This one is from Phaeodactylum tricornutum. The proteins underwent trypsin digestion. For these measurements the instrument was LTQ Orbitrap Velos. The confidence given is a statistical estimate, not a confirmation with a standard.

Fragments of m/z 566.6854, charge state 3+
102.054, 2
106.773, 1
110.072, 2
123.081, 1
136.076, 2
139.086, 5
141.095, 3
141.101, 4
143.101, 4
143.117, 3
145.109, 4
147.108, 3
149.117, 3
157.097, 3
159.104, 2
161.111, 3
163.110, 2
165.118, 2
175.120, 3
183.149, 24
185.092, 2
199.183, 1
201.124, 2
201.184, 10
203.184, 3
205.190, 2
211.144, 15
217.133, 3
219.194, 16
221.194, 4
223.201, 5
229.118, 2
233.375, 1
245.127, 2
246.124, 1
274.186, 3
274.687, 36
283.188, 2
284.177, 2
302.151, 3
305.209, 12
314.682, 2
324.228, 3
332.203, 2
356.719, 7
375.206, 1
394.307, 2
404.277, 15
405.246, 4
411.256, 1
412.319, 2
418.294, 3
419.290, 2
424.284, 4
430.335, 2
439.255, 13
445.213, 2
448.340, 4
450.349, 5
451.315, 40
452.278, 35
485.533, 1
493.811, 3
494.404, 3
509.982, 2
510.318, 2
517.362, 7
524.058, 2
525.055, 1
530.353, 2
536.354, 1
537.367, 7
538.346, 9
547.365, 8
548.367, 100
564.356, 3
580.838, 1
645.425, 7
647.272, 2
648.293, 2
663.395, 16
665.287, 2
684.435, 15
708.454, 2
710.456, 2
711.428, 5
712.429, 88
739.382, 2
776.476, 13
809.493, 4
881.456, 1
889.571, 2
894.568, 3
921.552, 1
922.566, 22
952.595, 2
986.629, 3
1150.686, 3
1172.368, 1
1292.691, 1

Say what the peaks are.
548.37 → y2
712.43 → b3
451.32 → y1
274.69 → y2²⁺
452.28 → b1
183.15 → PI-CO internal
922.57 → b5
663.40 → y3
211.14 → PI internal
684.44 → a3
439.26 → PIID internal
776.48 → y4
305.21 → intact tag
537.37 → a2
809.49 → b4
424.28 → a1
986.63 → y6
894.57 → a5
324.23 → PII internal
1150.69 → b7
493.81 → y6²⁺
217.13 → FP-CO internal
229.12 → ID internal
889.57 → y5
245.13 → FP internal
332.20 → y3²⁺
201.12 → ID-CO internal

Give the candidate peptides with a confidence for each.
[+304.2054]-FLFPIIDPK[+304.2054]
Estimated confidence: 99%

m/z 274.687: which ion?
The peak at m/z 274.687 is the ion y2²⁺, which here means the last 2 residues (PK), charge 2+.

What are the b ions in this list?
b1, b3, b4, b5 and b7.